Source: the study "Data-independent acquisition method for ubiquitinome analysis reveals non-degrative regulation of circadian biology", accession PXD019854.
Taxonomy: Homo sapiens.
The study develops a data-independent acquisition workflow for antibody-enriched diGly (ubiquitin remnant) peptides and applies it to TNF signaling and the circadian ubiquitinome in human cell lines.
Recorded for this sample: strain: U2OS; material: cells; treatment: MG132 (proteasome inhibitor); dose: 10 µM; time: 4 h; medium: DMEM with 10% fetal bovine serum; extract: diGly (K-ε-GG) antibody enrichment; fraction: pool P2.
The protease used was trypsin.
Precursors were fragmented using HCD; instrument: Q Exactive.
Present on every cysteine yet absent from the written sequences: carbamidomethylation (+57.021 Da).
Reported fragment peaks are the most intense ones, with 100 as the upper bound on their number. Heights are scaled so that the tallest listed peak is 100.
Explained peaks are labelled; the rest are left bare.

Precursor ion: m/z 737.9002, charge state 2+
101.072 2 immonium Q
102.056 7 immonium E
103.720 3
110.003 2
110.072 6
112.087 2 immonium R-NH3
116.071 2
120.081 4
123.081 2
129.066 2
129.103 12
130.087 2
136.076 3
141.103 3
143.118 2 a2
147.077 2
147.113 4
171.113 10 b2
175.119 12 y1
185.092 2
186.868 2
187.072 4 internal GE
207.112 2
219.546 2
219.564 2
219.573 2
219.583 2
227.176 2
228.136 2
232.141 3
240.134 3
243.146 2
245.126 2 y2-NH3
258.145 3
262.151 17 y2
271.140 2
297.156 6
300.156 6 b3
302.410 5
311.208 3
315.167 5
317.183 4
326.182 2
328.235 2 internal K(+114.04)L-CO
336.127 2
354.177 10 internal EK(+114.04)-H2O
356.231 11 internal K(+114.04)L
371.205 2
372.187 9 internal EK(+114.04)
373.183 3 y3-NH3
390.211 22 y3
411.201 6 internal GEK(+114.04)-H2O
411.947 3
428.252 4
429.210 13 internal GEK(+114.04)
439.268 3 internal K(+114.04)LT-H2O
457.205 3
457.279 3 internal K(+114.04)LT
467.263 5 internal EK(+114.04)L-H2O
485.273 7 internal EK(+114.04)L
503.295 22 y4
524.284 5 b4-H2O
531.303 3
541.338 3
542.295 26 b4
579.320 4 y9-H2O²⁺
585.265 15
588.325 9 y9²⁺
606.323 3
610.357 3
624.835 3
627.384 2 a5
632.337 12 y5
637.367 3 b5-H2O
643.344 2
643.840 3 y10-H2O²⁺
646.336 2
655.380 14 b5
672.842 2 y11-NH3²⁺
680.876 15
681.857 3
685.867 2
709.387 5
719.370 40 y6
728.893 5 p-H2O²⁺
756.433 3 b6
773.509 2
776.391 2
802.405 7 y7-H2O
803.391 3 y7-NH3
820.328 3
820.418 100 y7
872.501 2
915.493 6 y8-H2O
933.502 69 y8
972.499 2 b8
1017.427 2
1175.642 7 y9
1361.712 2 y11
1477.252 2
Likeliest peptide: LGEK(+114.04)LTSEIQSR [99%]
Molecular formula: C61H107N19O23 | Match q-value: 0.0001 | Protein: N-alpha-acetyltransferase 25, NatB auxiliary subunit (NAA25, Q14CX7) | Residues: 220-231 | Neutral mass: 1473.786 Da | Stretches of unproven order: none